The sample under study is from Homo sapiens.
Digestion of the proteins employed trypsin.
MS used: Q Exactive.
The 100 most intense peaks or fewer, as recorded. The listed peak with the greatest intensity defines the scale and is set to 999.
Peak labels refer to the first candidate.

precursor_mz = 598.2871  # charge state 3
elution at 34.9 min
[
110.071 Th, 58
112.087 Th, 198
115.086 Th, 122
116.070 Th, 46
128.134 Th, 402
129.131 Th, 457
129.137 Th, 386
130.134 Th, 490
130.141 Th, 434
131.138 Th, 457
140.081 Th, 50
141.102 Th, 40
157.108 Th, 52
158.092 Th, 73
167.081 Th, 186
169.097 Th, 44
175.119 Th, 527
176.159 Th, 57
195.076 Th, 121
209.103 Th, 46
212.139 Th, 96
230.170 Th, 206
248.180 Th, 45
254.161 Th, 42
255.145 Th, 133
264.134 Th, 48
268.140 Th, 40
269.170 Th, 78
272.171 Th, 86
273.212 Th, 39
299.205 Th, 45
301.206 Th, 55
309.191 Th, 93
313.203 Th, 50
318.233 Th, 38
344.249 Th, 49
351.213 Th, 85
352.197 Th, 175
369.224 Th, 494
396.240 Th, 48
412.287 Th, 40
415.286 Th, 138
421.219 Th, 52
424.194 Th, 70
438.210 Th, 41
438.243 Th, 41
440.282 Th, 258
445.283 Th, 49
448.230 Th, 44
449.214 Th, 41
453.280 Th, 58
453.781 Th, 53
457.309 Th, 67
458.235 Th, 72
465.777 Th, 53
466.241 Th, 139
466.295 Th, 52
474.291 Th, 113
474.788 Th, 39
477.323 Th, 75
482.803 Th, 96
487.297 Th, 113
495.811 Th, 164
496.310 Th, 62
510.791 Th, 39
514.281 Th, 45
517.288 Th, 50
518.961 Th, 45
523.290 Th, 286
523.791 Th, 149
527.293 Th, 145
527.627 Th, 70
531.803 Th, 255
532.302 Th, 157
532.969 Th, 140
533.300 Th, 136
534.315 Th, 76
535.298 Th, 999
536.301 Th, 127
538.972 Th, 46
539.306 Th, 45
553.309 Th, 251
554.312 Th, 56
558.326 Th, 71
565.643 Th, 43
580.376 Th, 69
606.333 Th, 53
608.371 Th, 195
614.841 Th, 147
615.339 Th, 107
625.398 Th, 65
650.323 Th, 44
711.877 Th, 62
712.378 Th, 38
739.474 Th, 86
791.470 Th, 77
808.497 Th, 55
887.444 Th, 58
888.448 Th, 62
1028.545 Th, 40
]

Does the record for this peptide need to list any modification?
Yes, a TMT 6/10/11-plex tag on the N-terminus, phosphorylation on S6 and phosphorylation on S10.

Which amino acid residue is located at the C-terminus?
Arginine, R.

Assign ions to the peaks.
112.09: imm. R-NH3, 128.13: tag reporter, 129.13: tag reporter, 129.14: tag reporter, 130.13: tag reporter, 130.14: tag reporter, 131.14: tag reporter, 141.10: internal PA-CO, 157.11: y1-H2O, 158.09: y1-NH3, 169.10: internal PA, 175.12: y1, 230.17: whole tag, 254.16: y2-H2O, 255.15: y2-NH3, 269.17: b3-NH3^2+, 272.17: y2, 273.21: a1, 301.21: b1, 313.20: b4^2+, 351.21: y3-H2O, 352.20: y3-NH3, 369.22: y3, 396.24: b6-H3PO4^2+, 438.24: y4-H3PO4, 440.28: b2-NH3, 457.31: b2, 474.29: b7-H3PO4^2+, 474.79: b7-H3PO4^2+ isotope, 531.80: b8-H3PO4^2+, 532.30: b8-H3PO4^2+ isotope, 535.30: y5-H3PO4, 536.30: y5-H3PO4 isotope, 608.37: b4-NH3, 625.40: b4, 650.32: y6-H3PO4, 791.47: b6-H3PO4

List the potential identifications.
(+229.16)-ARPAPS(+79.97)RDPS(+79.97)PPR (very high)

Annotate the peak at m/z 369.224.
m/z 369.224 represents y3, namely the last 3 residues (PPR), charge 1+.

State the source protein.
Nucleolar MIF4G domain-containing protein 1 (NOM1, Q5C9Z4), residues 130 to 142.